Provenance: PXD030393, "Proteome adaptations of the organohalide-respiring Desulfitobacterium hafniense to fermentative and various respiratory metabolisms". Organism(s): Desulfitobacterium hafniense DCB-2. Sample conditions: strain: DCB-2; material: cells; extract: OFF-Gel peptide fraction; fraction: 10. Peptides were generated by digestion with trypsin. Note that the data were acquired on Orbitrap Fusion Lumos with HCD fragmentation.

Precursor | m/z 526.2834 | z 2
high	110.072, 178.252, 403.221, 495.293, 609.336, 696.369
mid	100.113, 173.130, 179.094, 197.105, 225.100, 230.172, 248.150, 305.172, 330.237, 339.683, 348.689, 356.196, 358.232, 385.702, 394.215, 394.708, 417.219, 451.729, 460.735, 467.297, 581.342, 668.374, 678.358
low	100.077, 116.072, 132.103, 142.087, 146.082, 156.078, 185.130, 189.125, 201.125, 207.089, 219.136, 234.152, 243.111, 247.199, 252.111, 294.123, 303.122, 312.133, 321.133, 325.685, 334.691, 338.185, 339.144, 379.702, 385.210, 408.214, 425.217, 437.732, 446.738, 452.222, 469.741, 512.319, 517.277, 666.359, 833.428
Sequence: [TMT6plex]-QHNSHSI
Assignment confidence: 98%
Modifications: a TMT 6/10/11-plex tag on the N-terminus
Elemental formula: C41[13C]4H71N14[15N]O14
Calculated mass: 1050.5409 Da
Precursor error: +10.7 ppm
Matched intensity: 66%
Protein match: Probable molybdenum cofactor guanylyltransferase (mobA, B8FNT0)
Protein positions: 201-207
Species: Desulfitobacterium hafniense
Residues the ladder does not order: none
Peak annotations:
132.103  y1
219.136  y2
356.196  y3
358.232  b1
495.293  b2
609.336  b3
696.369  b4
348.689  b4^2
833.428  b5
417.219  b5^2
460.735  b6^2
201.125  y2-H2O
338.185  y3-H2O
425.217  y4-H2O
678.358  b4-H2O
339.683  b4-H2O^2
408.214  b5-H2O^2
451.729  b6-H2O^2
452.222  b6-NH3^2
330.237  a1
467.297  a2
581.342  a3
668.374  a4
517.277  parent-H2O^2
197.105  internal-SH-CO
207.089  internal-SH-H2O
225.100  internal-SH
252.111  internal-HN
294.123  internal-SHS-H2O
312.133  internal-SHS
321.133  internal-HNS-H2O
339.144  internal-HNS
110.072  immonium H
230.172  whole tag